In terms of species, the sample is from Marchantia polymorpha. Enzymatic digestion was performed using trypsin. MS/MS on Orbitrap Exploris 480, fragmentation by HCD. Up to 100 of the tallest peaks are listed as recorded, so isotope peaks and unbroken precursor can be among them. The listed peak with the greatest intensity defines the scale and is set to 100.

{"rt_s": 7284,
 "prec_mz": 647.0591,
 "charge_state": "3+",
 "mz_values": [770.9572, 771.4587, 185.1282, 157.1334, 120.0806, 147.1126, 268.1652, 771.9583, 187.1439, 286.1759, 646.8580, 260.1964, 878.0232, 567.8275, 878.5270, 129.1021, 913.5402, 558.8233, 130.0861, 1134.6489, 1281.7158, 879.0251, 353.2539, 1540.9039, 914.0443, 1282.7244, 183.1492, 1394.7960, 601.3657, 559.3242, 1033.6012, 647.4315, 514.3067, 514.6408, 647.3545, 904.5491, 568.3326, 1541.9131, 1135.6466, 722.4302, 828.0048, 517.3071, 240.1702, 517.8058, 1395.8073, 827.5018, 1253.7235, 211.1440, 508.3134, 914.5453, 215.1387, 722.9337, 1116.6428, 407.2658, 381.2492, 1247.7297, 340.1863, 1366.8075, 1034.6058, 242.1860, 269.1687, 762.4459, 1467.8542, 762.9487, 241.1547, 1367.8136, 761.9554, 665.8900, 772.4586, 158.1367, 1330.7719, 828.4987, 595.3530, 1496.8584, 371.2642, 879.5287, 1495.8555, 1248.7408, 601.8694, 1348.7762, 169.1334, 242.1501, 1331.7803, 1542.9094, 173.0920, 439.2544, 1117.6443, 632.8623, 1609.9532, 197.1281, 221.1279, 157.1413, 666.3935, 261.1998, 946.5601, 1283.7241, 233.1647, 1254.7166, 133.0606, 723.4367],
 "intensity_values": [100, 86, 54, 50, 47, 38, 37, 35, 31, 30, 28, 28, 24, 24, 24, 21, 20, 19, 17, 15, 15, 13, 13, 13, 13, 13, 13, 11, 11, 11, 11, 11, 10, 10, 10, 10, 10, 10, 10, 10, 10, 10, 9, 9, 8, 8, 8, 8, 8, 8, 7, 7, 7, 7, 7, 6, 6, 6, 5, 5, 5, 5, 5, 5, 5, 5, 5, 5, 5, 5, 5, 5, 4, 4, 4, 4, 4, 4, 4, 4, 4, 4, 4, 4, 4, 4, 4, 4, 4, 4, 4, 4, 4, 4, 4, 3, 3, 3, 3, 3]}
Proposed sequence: IATLPLEVRPVIETFLK (prob. 99%)
Mods: none
Matched intensity: 70%
Source protein: ATP citrate synthase (AXG93_4908s1150, A0A176WA76)
Taxon: Marchantia polymorpha
Neutral mass: 1938.155 Da
Peptide ends: one end was not made by the enzyme
Order not shown by the fragments: V8-R9, P10-E13
Fragment assignments: 147.1126 = y1; 260.1964 = y2; 407.2658 = y3; 508.3134 = y4; 946.5601 = y8; 601.3657 = y10^2+; 1330.7719 = y11; 665.8900 = y11^2+; 722.4302 = y12^2+; 1540.9039 = y13; 770.9572 = y13^2+; 827.5018 = y14^2+; 878.0232 = y15^2+; 913.5402 = y16^2+; 185.1282 = b2; 286.1759 = b3; 129.1021 = y1-H2O; 130.0861 = y1-NH3; 242.1860 = y2-H2O; 761.9554 = y13-H2O^2+; 762.4459 = y13-NH3^2+; 268.1652 = b3-H2O; 381.2492 = b4-H2O; 157.1334 = a2; 169.1334 = int PV-CO; 173.0920 = int AT; 183.1492 = int LP-CO; 187.1439 = int TL-CO; 197.1281 = int PV; 211.1440 = int LP; 215.1387 = int TL; 340.1863 = int PLE; 439.2544 = int PLEV; 595.3530 = int PLEVR; 120.0806 = F immonium; 158.1367 = a2 isotope; 261.1998 = y2 isotope; 269.1687 = b3-H2O isotope; 601.8694 = y10^2+ isotope; 666.3935 = y11^2+ isotope; 722.9337 = y12^2+ isotope; 723.4367 = y12^2+ 2nd isotope; 762.9487 = y13-NH3^2+ isotope; 771.4587 = y13^2+ isotope; 771.9583 = y13^2+ 2nd isotope; 772.4586 = y13^2+ 3rd isotope; 828.0048 = y14^2+ isotope; 878.5270 = y15^2+ isotope; 879.0251 = y15^2+ 2nd isotope; 879.5287 = y15^2+ 3rd isotope; 914.0443 = y16^2+ isotope; 914.5453 = y16^2+ 2nd isotope; 1331.7803 = y11 isotope; 1541.9131 = y13 isotope; 1542.9094 = y13 2nd isotope